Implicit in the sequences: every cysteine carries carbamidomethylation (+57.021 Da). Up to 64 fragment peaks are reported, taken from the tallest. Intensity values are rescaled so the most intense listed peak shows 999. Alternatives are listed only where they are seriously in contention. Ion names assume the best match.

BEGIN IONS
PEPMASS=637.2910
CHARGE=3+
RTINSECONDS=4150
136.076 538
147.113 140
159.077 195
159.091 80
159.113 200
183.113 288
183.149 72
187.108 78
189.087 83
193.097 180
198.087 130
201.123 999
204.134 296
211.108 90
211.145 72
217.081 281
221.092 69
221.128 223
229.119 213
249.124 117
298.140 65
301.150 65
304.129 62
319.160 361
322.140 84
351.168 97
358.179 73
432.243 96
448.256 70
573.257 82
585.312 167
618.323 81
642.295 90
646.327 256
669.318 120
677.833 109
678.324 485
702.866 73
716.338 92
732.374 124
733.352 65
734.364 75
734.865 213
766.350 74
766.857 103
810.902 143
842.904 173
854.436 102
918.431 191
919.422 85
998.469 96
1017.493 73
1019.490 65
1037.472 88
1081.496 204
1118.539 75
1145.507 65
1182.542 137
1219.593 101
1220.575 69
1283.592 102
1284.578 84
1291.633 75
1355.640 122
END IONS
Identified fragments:
  136.076 imm. Y
  147.113 y1
  159.077 b2
  159.091 imm. W
  198.087 b3-H2O
  304.129 GYT-H2O internal
  322.140 GYT internal
  448.256 y3
  585.312 y4
  642.295 y9++
  766.350 y11++
  766.857 y11++ isotope
  854.436 y6-CH4SO
  918.431 y6
  1017.493 y7-CH4SO
  1081.496 y7
  1118.539 y8-CH4SO
  1182.542 y8
  1219.593 y9-CH4SO
  1283.592 y9
Potential peptides:
- ASGYTFTTYWM(+15.99)HW(+15.99)VK [0.65]
- ASGYTFTTYW(+15.99)MHW(+15.99)VK [0.05]
Observed mass: 1908.851 Da

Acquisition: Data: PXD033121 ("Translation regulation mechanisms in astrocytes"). The sample analysed here came from Mus musculus. Peptides were generated by digestion with trypsin. MS/MS on Q Exactive HF, fragmentation by HCD.